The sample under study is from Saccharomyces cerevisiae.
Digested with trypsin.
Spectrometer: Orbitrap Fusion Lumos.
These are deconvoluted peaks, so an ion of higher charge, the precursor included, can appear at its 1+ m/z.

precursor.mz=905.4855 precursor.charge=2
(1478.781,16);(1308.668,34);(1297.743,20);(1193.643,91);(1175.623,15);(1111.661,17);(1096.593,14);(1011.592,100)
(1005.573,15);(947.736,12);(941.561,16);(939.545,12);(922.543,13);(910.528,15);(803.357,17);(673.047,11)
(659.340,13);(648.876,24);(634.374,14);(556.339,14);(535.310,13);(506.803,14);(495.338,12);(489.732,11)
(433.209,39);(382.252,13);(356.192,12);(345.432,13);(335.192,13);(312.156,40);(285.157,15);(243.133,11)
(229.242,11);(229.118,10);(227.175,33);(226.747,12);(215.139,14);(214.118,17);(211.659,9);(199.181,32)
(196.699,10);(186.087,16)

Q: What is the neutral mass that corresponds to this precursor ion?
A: Multiplying (m/z − 1.00728) by 2 gives a neutral mass of 1808.956 Da.

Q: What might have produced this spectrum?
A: ALFGLDPADYLVSLTSK - secure

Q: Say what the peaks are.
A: 335.192 y3 | 433.209 int FGLD | 535.310 y5 | 634.374 y6 | 659.340 int PADYLV | 910.528 y8 | 1096.593 y10 | 1175.623 y11-H2O | 1193.643 y11 | 1308.668 y12 | 1478.781 y14

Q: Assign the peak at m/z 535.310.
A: The peak at m/z 535.310 is the ion y5, which here means the last 5 residues (SLTSK), charge 1+.

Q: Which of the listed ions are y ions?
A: y3, y5, y6, y8, y10, y11, y12 and y14.

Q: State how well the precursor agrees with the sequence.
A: Theoretical m/z 905.4853; mass error +0.2 ppm.

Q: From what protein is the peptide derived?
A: Phosphatidylinositol 4-phosphate 5-kinase MSS4 (MSS4, P38994), residues 453 to 469.